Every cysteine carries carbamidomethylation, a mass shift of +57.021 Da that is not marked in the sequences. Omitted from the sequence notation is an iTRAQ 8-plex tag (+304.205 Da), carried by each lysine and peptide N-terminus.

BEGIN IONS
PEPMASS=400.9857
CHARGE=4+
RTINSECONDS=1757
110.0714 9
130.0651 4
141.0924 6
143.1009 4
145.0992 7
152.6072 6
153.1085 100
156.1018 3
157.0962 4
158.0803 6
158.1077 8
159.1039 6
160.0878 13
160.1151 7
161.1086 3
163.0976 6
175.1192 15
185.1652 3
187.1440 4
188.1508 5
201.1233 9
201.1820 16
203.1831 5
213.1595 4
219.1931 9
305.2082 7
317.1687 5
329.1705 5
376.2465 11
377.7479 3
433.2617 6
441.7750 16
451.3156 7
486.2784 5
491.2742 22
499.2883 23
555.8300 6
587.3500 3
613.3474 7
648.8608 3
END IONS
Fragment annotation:
m/z 499.2883: y(5)++
m/z 491.2742: b(2)+
m/z 441.7750: y(4)++
m/z 175.1192: y(1)+
m/z 376.2465: b(1)+
m/z 613.3474: y(7)++
m/z 433.2617: y(4)-NH3++
m/z 555.8300: y(6)++
m/z 377.7479: y(3)++
Potential peptides: {"ADIDQFKR": "99%"}
PTMs: only the fixed ones | Calculated monoisotopic mass: 1599.9194 Da | Share of listed intensity explained: 28% | Bonds covered: 6 of 7 | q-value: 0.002 | Protein's organism: Penaeus vannamei | Order not shown by the fragments: F6-K7

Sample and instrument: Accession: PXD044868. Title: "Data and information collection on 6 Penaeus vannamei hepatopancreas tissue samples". Sample origin: Penaeus vannamei. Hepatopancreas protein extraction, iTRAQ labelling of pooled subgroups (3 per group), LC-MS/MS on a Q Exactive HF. Proteins were digested with trypsin. Data acquired on Q Exactive HF.